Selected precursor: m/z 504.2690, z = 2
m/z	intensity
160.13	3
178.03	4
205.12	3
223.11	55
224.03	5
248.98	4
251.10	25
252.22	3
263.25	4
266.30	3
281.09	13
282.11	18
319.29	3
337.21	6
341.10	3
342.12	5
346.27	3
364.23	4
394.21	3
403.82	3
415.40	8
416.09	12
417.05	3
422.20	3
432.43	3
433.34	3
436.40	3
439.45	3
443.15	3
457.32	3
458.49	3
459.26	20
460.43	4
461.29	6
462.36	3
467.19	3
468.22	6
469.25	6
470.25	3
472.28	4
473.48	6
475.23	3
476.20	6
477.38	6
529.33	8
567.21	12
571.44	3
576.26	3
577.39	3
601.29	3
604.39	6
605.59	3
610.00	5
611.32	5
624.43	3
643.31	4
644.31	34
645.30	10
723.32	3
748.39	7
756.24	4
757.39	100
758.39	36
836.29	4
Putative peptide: SYLDNFIK[Label:13C(6)15N(2)], probability 0.99
Modified residues: a heavy SILAC label on K8; Error: +1.9 ppm; Backbone bonds with an ion: 4 of 7; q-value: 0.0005; Precursor neutral mass: 1006.523 Da
Marked peaks:
223.11  a2
251.10  b2
346.27  b3-H2O
364.23  b3
415.40  y3
529.33  y4
576.26  b5-NH3
644.31  y5
645.30  y5 13C
723.32  b6-NH3
757.39  y6
758.39  y6 13C

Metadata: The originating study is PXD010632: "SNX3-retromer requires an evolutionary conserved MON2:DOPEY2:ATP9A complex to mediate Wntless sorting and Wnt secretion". Sample from Homo sapiens. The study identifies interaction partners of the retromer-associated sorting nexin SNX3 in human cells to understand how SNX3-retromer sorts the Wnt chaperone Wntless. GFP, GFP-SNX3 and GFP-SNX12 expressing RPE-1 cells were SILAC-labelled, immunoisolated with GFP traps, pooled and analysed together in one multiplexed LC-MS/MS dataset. Sample conditions: strain: RPE-1; material: cell lysate; extract: GFP nanotrap immunoprecipitation; silac channels: GFP (light), GFP-SNX3 (medium), GFP-SNX12 (heavy). enzyme=trypsin. The instrument was LTQ Orbitrap Velos, and the fragmentation method was CID. The fragment scans are low resolution (about ±0.5 m/z).